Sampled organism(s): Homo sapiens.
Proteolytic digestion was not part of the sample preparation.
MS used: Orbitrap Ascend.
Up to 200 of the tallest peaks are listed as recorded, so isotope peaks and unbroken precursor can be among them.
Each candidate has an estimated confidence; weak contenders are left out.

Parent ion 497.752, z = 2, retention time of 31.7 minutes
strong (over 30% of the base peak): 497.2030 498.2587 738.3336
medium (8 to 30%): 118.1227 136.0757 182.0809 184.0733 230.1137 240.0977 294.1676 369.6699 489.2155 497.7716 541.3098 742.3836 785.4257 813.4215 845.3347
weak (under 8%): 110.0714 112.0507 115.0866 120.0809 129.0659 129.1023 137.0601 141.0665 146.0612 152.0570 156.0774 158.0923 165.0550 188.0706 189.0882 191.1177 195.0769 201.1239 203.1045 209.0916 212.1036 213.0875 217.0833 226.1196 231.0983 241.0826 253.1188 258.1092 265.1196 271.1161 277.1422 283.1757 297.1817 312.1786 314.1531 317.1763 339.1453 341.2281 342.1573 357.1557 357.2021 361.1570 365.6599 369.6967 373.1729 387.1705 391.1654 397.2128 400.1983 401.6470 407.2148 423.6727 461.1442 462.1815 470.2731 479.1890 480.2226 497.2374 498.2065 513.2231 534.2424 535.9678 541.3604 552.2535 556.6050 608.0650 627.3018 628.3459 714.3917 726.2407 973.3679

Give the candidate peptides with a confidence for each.
1. RAIEASNAY: firm, 99%

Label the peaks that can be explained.
mz,ion
182.0809,y1
253.1188,y2
341.2281,b3
470.2731,b4
541.3098,b5
628.3459,b6
742.3836,b7
813.4215,b8
407.2148,b8++
714.3917,a7
785.4257,a8
136.0757,immonium Y

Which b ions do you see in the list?
b3, b4, b5, b6, b7 and b8.

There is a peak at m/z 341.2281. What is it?
Assignment for m/z 341.2281: b3, i.e. the first 3 residues (RAI), charge 1+.

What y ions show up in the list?
y1 and y2.

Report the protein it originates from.
Laminin subunit alpha-5 (LAMA5, O15230), residues 2517 to 2525.